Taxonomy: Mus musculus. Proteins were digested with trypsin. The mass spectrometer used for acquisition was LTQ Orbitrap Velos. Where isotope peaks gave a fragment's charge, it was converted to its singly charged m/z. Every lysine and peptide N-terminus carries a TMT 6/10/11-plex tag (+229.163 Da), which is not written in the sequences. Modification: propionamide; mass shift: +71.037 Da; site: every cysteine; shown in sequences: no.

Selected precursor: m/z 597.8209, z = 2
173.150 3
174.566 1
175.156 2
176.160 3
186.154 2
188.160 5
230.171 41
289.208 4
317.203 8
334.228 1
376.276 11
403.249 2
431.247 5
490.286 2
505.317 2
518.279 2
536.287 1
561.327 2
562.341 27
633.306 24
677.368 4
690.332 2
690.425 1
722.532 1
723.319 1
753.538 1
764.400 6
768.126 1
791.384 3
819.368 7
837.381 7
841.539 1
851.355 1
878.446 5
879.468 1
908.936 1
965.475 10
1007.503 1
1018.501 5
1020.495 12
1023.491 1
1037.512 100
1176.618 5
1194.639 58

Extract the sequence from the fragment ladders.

The precursor at m/z 597.8209, charge 2+, has a neutral mass of 1193.627 Da.

Reading from the C-terminal end, the y series starts at water plus a proton (19.018):
y1 376.276: +357.258 = K(+229.16)
y2 505.317: +129.041 = E
y3 562.341: +57.024 = G
y4 677.368: +115.027 = D
y5 764.400: +87.032 = S
y6 878.446: +114.046 = N
Going from the last y ion to the whole peptide (MH+): 316.19 = S with the terminal +229.16

The b ions, taken from the N-terminus, build up from a proton (1.007):
b1 317.203: +316.196 = S with the terminal +229.16
b2 431.247: +114.044 = N
b3 518.279: +87.032 = S
b4 633.306: +115.027 = D
b5 690.332: +57.026 = G
b6 819.368: +129.036 = E
Last b ion to whole peptide (MH+, less water): 357.26 = K(+229.16)

Matched peptide: SNSDGEK. Calculated mass: 1193.629 Da.

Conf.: 99%
Fragment annotation: intact tag = 230.171; a1 = 289.208; b1 = 317.203; y1 = 376.276; a2 = 403.249; b2 = 431.247; a3 = 490.286; y2 = 505.317; b3 = 518.279; y3 = 562.341; b4 = 633.306; y4 = 677.368; b5 = 690.332; y5 = 764.400; b6 = 819.368; y6 = 878.446; precursor = 1194.639